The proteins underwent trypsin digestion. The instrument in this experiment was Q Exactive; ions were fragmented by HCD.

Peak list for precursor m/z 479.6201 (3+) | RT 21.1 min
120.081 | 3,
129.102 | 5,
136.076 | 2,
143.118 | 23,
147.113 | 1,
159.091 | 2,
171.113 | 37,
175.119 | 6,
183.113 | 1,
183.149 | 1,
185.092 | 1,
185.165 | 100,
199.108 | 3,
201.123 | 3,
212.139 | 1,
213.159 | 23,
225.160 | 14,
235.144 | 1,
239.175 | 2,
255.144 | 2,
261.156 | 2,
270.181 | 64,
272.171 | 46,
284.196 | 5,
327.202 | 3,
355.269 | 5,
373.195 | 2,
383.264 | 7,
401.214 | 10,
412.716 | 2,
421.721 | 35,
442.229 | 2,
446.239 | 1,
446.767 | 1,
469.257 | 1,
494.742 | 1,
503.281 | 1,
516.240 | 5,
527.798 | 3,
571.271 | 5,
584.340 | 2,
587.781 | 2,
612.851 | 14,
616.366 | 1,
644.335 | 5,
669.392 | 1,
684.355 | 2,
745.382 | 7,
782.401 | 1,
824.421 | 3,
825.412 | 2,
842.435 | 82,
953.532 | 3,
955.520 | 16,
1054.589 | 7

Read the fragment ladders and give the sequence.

At charge 3+, a precursor m/z of 479.6201 gives a neutral mass of 1435.838 Da.

y series, C-terminal residue first, counted from water plus a proton (19.018):
y1 175.119: +156.101 = R
y2 272.171: +97.052 = P
y3 401.214: +129.043 = E
y4 516.240: +115.026 = D
y5 644.335: +128.095 = K
y6 745.382: +101.047 = T
y7 842.435: +97.053 = P
y8 955.520: +113.085 = L/I
y9 1054.589: +99.069 = V
The last y ion falls 382.26 short of MH+, which corresponds to a gap, not read here

b ladder (N-terminus first), start = proton (1.007):
b2 213.159: +212.152 = perhaps L/I + V (order unknown)
b3 270.181: +57.022 = G
b4 383.264: +113.083 = L/I

Sequence with mass gaps: [212.152]GLVLPTKDEPR. Leu and Ile weigh the same, so both are written L.

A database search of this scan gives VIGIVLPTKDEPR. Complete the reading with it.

Gap 212.152 -> VI (212.152)
Total: 1435.840 Da calculated, 1435.838 Da from the precursor.

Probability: 0.99
Assignments:
  175.12 y1
  272.17 y2
  401.21 y3
  516.24 y4
  644.34 y5
  745.38 y6
  373.20 y6^2
  842.44 y7
  421.72 y7^2
  955.52 y8
  1054.59 y9
  527.80 y9^2
  584.34 y10^2
  612.85 y11^2
  669.39 y12^2
  213.16 b2
  270.18 b3
  383.26 b4
  255.14 y2-NH3
  824.42 y7-H2O
  825.41 y7-NH3
  412.72 y7-H2O^2
  469.26 y8-H2O^2
  185.17 a2
  355.27 a4
  143.12 int(IG-CO)
  171.11 int(IG)
  199.11 int(PT)
  284.20 int(IGI)
  327.20 int(PTK)
  442.23 int(PTKD)
  571.27 int(PTKDE)